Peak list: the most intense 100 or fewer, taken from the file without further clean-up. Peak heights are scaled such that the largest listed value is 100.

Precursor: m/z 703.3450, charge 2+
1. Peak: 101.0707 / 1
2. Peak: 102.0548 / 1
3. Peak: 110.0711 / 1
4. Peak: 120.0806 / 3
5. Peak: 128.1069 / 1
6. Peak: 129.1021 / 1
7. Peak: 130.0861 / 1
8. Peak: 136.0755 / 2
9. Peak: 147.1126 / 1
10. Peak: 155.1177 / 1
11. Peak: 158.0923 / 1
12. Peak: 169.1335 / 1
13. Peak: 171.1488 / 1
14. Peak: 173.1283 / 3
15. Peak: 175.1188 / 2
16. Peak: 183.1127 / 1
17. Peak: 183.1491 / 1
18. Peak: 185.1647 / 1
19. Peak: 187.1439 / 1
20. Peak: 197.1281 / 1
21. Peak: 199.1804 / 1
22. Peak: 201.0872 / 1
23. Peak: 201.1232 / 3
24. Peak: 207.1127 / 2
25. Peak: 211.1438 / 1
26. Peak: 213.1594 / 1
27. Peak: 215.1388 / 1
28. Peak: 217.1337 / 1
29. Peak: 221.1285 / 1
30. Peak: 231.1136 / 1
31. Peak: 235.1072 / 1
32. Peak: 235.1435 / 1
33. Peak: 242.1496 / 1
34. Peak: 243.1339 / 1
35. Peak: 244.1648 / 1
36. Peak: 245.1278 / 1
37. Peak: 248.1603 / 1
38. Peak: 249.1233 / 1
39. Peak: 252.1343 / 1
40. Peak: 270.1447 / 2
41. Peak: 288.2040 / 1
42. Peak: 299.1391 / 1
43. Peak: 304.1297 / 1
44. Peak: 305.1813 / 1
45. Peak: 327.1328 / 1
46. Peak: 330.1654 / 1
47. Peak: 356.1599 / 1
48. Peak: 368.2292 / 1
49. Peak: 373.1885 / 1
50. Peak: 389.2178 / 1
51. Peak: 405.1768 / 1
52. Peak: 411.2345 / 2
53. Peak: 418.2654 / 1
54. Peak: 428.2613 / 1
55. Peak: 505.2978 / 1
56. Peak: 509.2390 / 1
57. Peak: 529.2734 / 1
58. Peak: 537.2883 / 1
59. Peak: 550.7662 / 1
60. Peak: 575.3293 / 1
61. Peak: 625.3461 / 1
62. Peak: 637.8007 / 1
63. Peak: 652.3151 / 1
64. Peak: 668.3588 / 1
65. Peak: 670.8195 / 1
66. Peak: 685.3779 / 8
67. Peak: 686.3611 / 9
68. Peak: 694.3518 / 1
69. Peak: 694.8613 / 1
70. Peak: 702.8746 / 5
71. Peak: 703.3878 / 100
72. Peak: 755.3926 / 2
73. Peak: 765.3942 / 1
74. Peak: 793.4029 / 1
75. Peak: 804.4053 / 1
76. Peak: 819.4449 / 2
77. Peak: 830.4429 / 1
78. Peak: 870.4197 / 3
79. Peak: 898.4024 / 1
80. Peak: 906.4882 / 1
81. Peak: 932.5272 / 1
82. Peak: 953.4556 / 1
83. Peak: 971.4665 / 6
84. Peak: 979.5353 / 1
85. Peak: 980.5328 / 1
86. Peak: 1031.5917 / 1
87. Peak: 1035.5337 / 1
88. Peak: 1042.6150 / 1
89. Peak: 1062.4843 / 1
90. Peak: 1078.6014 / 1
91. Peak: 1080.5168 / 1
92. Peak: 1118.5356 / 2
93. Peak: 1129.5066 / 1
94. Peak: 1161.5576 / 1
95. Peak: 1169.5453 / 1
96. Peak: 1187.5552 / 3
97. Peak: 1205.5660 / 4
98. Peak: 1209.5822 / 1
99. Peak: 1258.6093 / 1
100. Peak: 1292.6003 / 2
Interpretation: LSSFTDSYSLGTK
Probability: 99%
Calculated mass: 1404.6773 Da
Intensity explained: 22%
Precursor neutral mass: 1404.675 Da
Annotated peaks: 120.08 immonium F, 129.10 y1-H2O, 130.09 y1-NH3, 136.08 immonium Y, 147.11 y1, 173.13 a2, 183.11 b2-H2O, 201.12 b2, 207.11 int(SF-CO), 221.13 int(FT-CO), 231.11 int(FT-H2O), 235.11 int(SF), 248.16 y2, 249.12 int(FT), 270.14 b3-H2O, 305.18 y3, 418.27 y4, 505.30 y5, 550.77 y10-H2O++, 637.80 y12-H2O++, 668.36 y6, 755.39 y7, 870.42 y8, 953.46 y9-H2O, 971.47 y9, 1118.54 y10, 1187.56 y11-H2O, 1205.57 y11, 1292.60 y12

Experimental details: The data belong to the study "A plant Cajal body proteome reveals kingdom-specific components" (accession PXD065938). Derived from Nicotiana benthamiana. The sample: material: leaf nuclear fractions and isolated Cajal bodies; extract: fluorescence-activated sorted nuclei and particles, crosslink reversed; method: label-free, Orbitrap Exploris 480, top20 HCD; pooled peak list. Proteins were cut into peptides with trypsin. Where isotope peaks gave a fragment's charge, it was converted to its singly charged m/z.